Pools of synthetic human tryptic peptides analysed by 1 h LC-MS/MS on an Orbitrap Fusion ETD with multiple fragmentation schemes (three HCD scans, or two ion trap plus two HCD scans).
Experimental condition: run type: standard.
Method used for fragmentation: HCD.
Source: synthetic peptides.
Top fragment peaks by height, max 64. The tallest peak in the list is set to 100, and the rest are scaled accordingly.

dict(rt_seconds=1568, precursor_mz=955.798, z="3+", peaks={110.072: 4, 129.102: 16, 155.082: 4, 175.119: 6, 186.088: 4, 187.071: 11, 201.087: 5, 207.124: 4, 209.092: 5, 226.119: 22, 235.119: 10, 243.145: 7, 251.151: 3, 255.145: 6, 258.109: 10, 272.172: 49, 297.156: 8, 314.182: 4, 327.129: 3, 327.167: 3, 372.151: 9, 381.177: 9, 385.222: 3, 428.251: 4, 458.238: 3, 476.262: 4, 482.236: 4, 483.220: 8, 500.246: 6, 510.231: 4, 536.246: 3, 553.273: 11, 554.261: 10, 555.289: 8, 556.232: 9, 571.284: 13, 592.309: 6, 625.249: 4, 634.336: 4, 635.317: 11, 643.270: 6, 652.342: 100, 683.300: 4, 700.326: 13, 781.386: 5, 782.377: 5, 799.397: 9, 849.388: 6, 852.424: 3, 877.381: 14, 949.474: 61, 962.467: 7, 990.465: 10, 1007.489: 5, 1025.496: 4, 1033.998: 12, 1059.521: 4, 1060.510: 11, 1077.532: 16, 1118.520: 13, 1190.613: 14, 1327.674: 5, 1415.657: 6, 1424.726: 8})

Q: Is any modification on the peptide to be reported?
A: No modifications to list.

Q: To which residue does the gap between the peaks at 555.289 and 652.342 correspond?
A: Measured gap 97.053 versus residue mass 97.053: a match to proline (P).

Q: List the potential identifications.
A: ADANKAEVPGATGGDSPHLQPAEPPGEPR
Estimated probability: 0.99

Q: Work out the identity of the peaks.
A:
  110.072 imm(H)
  155.082 int. PG
  175.119 y1
  186.088 int. AN
  187.071 b2
  201.087 int. AE
  207.124 int. PH-CO
  226.119 int. QP
  235.119 int. PH
  243.145 int. NK
  251.151 int. HL
  255.145 y2-NH3
  258.109 b3
  272.172 y2
  297.156 int. QPA
  314.182 int. ANK
  327.167 int. PGAT
  372.151 b4
  381.177 int. EPPG
  385.222 int. ANKA
  428.251 int. KAEV
  458.238 y4
  476.262 int. PHLQ
  482.236 b5-H2O
  483.220 b5-NH3
  500.246 b5
  553.273 b6-H2O
  554.261 b6-NH3
  555.289 y5
  571.284 b6
  634.336 y6-H2O
  635.317 y6-NH3
  652.342 y6
  683.300 b7-NH3
  700.326 b7
  781.386 y7
  799.397 b8
  852.424 y8
  949.474 y9
  1007.489 b21++
  1033.998 y21++
  1059.521 y10-H2O
  1060.510 y10-NH3
  1077.532 y10
  1190.613 y11
  1327.674 y12
  1424.726 y13